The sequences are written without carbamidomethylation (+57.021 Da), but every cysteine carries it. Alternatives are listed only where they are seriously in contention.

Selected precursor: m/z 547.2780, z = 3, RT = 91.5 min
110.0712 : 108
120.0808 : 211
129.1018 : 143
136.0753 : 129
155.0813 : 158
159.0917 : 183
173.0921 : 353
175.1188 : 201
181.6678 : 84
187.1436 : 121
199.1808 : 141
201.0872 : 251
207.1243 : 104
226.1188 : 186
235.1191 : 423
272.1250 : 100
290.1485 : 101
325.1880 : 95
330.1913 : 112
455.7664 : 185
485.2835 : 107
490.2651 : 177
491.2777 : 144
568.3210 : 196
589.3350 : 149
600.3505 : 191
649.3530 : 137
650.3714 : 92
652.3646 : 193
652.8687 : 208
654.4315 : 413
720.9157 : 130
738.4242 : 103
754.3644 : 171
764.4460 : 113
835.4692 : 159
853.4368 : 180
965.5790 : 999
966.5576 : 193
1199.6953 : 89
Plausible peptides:
1. ITDWSALVQQAHDR (0.90)
Monoisotopic mass: 1638.8114 Da
Error: +0.5 ppm
Share of listed intensity explained: 14%
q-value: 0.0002
From protein: Probable glycine dehydrogenase (decarboxylating) (gcvP, P9WN53)
Position in protein: 226-239
Organism: Mycobacterium tuberculosis
Peak annotations: imm. H (110.0712); imm. W (159.0917); y1 (175.1188); a2 (187.1436); y2 (290.1485); y6 (754.3644); y7 (853.4368)
Apparently also in the isolation window: AEAAVPHPVDPIVLGR, charge 3, m/z 547.64; its peaks: b2 (201.0872); b3 (272.1250); y6 (654.4315); y9 (965.5790); y11 (1199.6953)

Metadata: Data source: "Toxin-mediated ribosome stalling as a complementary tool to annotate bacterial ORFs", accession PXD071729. Species: Mycobacterium tuberculosis H37Rv. Proteolytic enzyme: trypsin. Mass spectrometer: Orbitrap Eclipse.